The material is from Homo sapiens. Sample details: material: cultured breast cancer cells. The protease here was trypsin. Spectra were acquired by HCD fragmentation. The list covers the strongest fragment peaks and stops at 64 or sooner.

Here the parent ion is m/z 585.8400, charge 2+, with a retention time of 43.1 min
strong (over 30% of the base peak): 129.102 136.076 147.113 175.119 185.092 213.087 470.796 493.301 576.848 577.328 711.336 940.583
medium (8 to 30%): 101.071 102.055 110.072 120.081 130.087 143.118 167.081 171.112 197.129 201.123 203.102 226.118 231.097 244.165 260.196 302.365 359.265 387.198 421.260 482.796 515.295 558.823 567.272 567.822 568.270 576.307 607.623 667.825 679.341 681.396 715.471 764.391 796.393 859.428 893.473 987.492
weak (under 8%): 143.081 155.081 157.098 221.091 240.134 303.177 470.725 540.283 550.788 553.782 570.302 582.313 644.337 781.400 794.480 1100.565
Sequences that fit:
- [+42.0106]-STPQKLDVIK (prob. 99%)
Modified residues: acetylation on the N-terminus
Formula: C52H91N13O17
Error: -0.1 ppm
Backbone bonds with an ion: 5 of 9
Protein's organism: Homo sapiens
Annotation: imm Q at 101.071 | a1 at 102.055 | y1-H2O at 129.102 | y1-NH3 at 130.087 | y1 at 147.113 | a2 at 203.102 | b2-H2O at 213.087 | b2 at 231.097 | y2 at 260.196 | y3 at 359.265 | y8++ at 470.796 | b5-NH3 at 567.272 | prec-NH3++ at 577.328 | internal-PQKLDV at 681.396 | y6 at 715.471 | b8-H2O at 893.473 | y8 at 940.583